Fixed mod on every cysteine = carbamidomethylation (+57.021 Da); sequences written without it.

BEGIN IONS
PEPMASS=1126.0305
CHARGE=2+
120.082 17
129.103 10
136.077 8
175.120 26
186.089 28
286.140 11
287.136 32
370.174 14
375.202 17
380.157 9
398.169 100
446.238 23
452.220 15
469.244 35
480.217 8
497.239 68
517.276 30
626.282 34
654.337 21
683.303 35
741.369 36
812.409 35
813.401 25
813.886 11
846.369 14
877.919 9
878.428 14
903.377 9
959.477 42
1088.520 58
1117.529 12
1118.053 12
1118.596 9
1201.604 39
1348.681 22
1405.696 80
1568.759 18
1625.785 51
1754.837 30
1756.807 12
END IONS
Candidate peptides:
  [Gln->pyro-Glu]-QTGQVEGYGFIEFASHAAAER [99%]
Calculated mass: 2250.0342 Da
Precursor mass error: +5.5 ppm
Matched intensity: 93%
Backbone bonds with an ion: 16 of 20
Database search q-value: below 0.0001
Order not fixed by the main ion series: Q1-Q4, A19-E20
Ions assigned:
* 120.082 = imm. F
* 136.077 = imm. Y
* 175.120 = y1+
* 186.089 = int GQ
* 286.140 = int VEG
* 287.136 = y2-NH3+
* 370.174 = a4+
* 375.202 = y3+
* 380.157 = b4-H2O+
* 398.169 = b4+
* 446.238 = y4+
* 469.244 = a5+
* 480.217 = b5-NH3+
* 497.239 = b5+
* 517.276 = y5+
* 626.282 = b6+
* 654.337 = y6+
* 683.303 = b7+
* 741.369 = y7+
* 812.409 = y8+
* 813.401 = y15++
* 846.369 = b8+
* 877.919 = y16++
* 878.428 = y16++ isotope
* 959.477 = y9+
* 1088.520 = y10+
* 1117.529 = precursor-NH3++
* 1201.604 = y11+
* 1348.681 = y12+
* 1405.696 = y13+
* 1568.759 = y14+
* 1625.785 = y15+
* 1754.837 = y16+

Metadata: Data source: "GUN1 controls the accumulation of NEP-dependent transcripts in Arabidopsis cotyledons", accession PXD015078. Organism of origin: Arabidopsis thaliana. Experimental condition: strain: Col-0; genotype: wild type; material: seedlings (cotyledons); treatment: lincomycin; time: 6 days after sowing; extract: soluble protein fraction. Digestion enzyme: trypsin. What were the spectra measured on? Q Exactive.